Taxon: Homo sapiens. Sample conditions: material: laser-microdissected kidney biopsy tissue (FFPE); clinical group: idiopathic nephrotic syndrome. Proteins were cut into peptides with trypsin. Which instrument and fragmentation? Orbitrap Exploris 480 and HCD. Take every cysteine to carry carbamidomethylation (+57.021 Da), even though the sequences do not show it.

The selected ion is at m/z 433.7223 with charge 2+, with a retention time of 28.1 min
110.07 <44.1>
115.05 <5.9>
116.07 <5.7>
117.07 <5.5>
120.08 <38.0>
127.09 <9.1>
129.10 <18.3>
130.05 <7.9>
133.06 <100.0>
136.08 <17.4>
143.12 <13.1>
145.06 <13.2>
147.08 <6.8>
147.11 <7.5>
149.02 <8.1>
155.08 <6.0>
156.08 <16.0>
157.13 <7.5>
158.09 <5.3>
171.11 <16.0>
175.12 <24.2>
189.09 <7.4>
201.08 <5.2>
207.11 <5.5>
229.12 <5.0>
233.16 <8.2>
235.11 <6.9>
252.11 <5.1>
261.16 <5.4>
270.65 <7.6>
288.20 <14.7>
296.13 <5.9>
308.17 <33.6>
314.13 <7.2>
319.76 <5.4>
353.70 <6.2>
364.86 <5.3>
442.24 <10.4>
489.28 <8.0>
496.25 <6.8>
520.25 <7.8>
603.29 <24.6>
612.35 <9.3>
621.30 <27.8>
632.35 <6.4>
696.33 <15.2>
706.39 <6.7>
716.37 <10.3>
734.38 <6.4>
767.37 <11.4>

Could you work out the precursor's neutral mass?
The calculation (m/z − 1.00728) × 2 returns 865.430 Da.

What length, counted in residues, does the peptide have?
Residue count: 8.

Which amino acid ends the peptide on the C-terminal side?
The residue is asparagine (N).

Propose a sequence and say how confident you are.
LGHPDTLN, 0.95

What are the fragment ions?
133.06: y1, 696.33: y6, 171.11: b2, 308.17: b3, 520.25: b5, 621.30: b6, 734.38: b7, 115.05: y1-H2O, 229.12: y2-NH3, 603.29: b6-H2O, 716.37: b7-H2O, 143.12: a2, 706.39: a7, 296.13: internal-PDT-H2O, 314.13: internal-PDT, 110.07: Imm-H

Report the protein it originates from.
Protein S100-A9 (S100A9, P06702), residues 26 to 33.

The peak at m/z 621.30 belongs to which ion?
m/z 621.30: b6, the first 6 residues (LGHPDT), charge 1+.

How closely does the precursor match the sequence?
Calculated m/z 433.7220 implies an error of +0.8 ppm.

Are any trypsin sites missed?
No site was missed.